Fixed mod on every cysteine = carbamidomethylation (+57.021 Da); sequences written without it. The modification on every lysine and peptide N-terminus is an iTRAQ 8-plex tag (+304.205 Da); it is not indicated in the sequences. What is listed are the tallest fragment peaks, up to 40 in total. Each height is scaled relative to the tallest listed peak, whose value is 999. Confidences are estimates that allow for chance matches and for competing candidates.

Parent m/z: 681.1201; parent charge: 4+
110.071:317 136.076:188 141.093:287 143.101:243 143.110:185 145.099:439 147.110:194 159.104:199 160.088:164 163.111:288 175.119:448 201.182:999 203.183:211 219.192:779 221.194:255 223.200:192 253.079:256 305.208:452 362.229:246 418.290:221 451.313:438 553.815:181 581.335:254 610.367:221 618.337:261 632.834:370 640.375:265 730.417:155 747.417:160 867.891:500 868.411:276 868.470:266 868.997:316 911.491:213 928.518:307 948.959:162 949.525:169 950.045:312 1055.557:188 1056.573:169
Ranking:
- AQDDLKVDN(+0.98)GQPTTNIQVR [moderate]
- AQDDLKVDNGQPTTNIQVR picked at isotope +1 [very weak]
Identified fragments (best match):
175.119  y1
928.518  y8
640.375  b6 2+
911.491  y8-NH3
1056.573  y9
747.417  b8 2+
730.417  y6

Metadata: The specimen is from Penaeus vannamei. Recorded for this sample: material: hepatopancreas; treatment: white spot syndrome virus infection; time: 12 h post infection. The protein sample was treated with trypsin for digestion. The mass spectrometer used for acquisition was Q Exactive HF.